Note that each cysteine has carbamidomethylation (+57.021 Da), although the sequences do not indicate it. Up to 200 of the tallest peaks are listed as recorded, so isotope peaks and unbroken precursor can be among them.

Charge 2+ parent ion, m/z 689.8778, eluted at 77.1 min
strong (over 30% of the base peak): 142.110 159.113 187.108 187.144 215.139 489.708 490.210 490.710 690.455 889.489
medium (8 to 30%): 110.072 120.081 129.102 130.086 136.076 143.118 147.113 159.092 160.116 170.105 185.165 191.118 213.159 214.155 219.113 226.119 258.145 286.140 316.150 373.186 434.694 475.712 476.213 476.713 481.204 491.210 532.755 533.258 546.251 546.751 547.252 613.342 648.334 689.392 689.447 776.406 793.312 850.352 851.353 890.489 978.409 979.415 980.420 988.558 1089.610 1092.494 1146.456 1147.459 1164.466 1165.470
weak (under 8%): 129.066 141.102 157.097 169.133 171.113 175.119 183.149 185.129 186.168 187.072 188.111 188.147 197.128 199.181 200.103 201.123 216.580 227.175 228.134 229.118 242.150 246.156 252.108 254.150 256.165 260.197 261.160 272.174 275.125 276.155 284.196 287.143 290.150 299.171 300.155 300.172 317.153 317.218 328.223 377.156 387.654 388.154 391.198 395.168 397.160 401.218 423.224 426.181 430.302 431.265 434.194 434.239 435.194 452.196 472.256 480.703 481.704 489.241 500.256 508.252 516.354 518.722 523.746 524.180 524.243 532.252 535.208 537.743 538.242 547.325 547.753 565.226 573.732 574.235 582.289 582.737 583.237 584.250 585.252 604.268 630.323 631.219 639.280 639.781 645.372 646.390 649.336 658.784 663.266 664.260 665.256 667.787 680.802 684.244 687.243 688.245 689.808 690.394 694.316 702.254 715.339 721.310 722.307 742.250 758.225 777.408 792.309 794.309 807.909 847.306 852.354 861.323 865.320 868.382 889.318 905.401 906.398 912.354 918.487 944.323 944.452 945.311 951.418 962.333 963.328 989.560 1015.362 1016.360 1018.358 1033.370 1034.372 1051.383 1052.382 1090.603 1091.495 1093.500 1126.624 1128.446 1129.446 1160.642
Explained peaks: imm. F 120.08 | imm. Y 136.08 | y1 175.12 | a2 191.12 | b2 219.11 | y2 272.17 | b3 290.15 | b4-H2O 373.19 | b4 391.20 | b5-H2O 472.26 | y4 500.26 | y5 613.34 | y6 776.41 | y6 isotope 777.41 | y7 889.49 | y7 isotope 890.49 | y8 988.56 | y8 isotope 989.56 | y9 1089.61 | y10 1160.64
Candidate sequences:
* FAATVLYINNPR - good
Modified residues: none; Molecular formula: C64H99N17O17; Precursor error: +0.4 ppm; Intensity explained: 11%; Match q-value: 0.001; Neutral mass: 1377.741 Da

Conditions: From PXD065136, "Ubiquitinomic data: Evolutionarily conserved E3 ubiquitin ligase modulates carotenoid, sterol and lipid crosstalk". Species: Phaffia rhodozyma. Recorded for this sample: strain: CBS 6938; genotype: wild type; material: cells; time: 12 h culture; extract: K-ε-GG ubiquitin remnant peptide enrichment. Proteolysis: trypsin. Precursors were fragmented using HCD; instrument: Q Exactive HF-X.